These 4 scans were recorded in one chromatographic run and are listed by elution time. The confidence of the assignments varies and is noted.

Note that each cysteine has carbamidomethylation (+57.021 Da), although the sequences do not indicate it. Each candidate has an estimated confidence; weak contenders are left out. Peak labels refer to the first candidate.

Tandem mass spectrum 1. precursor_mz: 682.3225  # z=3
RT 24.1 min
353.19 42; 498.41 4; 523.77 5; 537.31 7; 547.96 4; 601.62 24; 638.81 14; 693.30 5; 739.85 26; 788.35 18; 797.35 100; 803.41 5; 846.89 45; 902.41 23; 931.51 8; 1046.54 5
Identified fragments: y(5) (537.31), y(7) (803.41), y(8) (931.51), y(9) (1046.54), y(9)(2+) (523.77), y(11)(2+) (638.81), y(13)(2+) (739.85), y(14)(2+) (797.35), y(15)(2+) (846.89), b(3) (353.19), y(14)-H2O(2+) (788.35), y(16)-NH3(2+) (902.41)
Best match: (pyro)-QLQVDDSTEDKEHFTAAK [good, 90%]
Calculated mass: 2043.9385 Da | Residues the ladder does not order: Q1-Q3, D6-S7, T8-E9, E12-H13, F14-K18

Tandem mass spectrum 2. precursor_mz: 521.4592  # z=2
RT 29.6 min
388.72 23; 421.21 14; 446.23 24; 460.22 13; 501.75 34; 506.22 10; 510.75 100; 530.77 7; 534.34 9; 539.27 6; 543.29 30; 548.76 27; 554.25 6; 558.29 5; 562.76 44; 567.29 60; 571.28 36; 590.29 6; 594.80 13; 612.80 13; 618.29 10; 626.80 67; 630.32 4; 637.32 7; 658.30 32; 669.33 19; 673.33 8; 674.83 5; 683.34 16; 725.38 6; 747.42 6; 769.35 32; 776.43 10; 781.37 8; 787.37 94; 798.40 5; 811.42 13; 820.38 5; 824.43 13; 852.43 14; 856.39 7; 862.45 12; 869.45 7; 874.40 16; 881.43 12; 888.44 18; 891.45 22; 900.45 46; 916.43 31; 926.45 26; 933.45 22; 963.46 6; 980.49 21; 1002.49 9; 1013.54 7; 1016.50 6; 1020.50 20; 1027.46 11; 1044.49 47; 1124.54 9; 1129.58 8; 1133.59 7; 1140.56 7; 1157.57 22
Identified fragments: none
Best match: no reliable match

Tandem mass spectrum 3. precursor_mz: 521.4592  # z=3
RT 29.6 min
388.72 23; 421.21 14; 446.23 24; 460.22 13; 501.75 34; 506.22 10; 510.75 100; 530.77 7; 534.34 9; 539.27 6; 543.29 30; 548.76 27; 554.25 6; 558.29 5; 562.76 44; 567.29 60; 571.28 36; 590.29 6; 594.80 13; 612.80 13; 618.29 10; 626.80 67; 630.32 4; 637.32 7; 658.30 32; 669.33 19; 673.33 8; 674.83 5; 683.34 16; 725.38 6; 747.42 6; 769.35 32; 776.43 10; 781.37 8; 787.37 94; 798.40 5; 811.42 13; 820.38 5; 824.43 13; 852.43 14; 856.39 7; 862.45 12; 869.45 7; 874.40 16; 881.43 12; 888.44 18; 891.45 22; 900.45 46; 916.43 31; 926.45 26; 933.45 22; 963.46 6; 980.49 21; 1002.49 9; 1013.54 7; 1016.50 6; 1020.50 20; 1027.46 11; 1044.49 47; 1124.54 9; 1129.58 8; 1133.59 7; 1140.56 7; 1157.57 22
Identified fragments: none
Best match: unidentified

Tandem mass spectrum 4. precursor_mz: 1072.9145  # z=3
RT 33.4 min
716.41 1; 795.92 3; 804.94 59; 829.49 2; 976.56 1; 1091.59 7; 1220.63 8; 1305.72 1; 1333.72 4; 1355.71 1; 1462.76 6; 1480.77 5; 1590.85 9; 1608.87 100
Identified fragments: b(16) (1608.87), b(16)(2+) (804.94), b(16)-H2O (1590.85), b(16)-H2O(2+) (795.92)
Best match: GNPINGDKLIALMSAIVLKEHPGSTVVTDAR [tentative, 40%] or TEVLYFDNFSPSPVPHLALSALKKIDWK as its M+1 isotope [speculative, 5%]
More than one sequence is compatible with the scan.

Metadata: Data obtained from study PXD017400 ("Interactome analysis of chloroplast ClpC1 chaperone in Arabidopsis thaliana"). This sample is of Arabidopsis thaliana origin. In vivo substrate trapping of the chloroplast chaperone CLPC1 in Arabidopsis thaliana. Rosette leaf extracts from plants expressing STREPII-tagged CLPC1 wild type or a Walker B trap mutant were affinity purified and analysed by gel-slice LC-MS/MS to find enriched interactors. Experimental condition: material: rosette leaf, StrepTactin affinity eluate. Digestion: trypsin. Tandem mass spectra were obtained on Q Exactive.